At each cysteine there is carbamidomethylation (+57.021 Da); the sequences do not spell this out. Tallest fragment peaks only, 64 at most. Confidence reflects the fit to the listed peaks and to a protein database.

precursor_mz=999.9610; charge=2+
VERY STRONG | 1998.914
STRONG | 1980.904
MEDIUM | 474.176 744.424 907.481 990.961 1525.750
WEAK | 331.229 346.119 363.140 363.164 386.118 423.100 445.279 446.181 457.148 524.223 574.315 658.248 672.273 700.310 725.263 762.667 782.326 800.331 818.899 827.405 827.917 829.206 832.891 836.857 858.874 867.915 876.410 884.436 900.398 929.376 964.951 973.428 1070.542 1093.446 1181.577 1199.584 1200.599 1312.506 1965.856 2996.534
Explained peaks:
ion	m/z
y3 +LAK	331.229
y4 +N	445.279
y5 +E	574.315
y7 +GI	744.424
y8 +Y	907.481
y9 +Y	1070.542
y10 +E	1199.584
y13 +PTQ	1525.750
y14^2+ +Q	827.405
y15^2+ +N	884.436
b3 +ACN	346.119
b4 +Q	474.176
b6 +PT	672.273
b7 +Q	800.331
b8 +E	929.376
b11 +YYG	1312.506
y10-H2O	1181.577
y14-NH3^2+	818.899
b4-NH3	457.148
b7-H2O	782.326
a4	446.181
precursor-H2O^2+	990.961
precursor	1998.914
Peptide call: ACNQPTQEYYGIENLAK
Match confidence: 99%
Modified residues: only the fixed ones; Molecular formula: C86H131N23O30S; Monoisotopic mass: 1997.9153 Da; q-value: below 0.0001; Protein: Complement component C8 beta chain (c8b, A0A6P6JSI2); Stretches of unproven order: A1-C2, P5-T6, L15-K17

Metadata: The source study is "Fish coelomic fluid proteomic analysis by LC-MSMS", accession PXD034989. Enzyme used for proteolysis: trypsin. Source instrument: timsTOF Pro.